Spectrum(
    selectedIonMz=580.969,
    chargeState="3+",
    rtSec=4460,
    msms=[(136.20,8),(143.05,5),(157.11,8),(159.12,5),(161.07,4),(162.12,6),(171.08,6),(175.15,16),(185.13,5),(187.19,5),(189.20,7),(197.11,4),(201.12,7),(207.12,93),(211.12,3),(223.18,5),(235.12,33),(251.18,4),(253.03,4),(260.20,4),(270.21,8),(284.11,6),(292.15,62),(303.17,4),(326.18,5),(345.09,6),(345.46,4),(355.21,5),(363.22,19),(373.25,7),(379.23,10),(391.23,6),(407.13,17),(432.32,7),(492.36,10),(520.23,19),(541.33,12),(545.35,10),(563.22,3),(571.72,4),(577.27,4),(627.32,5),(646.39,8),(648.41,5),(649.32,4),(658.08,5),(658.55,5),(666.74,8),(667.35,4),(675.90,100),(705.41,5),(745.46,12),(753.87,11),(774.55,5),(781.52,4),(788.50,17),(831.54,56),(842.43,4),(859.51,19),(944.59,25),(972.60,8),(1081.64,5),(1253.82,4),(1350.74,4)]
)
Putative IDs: {"SFGVPGDHLGQTTVGIR": "99%"}
Explained intensity: 63%; Cleavages seen: 11 of 16; Source protein: Aldehyde dehydrogenase domain-containing protein (AB1Y20_010125, A0AB34K401); Residues: 162-178; Taxon: Prymnesium parvum; Order not shown by the fragments: S1-F2, G6-D7, T13-I16
Marked peaks:
157.11	y1-18
175.15	y1
207.12	a2
235.12	b2
270.21	y2-18
292.15	b3
363.22	a4
373.25	b4-18
391.23	b4
541.33	y10(2+)
545.35	y5
627.32	y12(2+)
646.39	y6
675.90	y13(2+)
753.87	y15(2+)
774.55	y7
831.54	y8
944.59	y9
1081.64	y10
1253.82	y12
1350.74	y13

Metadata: The specimen is from Prymnesium parvum. The sample: strain: 12B1; material: lyophilized cell pellet; extract: tryptic peptides (urea/SDS lysate). Protease used: trypsin. Run on Orbitrap Fusion, fragmented with HCD. Fragment m/z values are accurate only to about 0.5.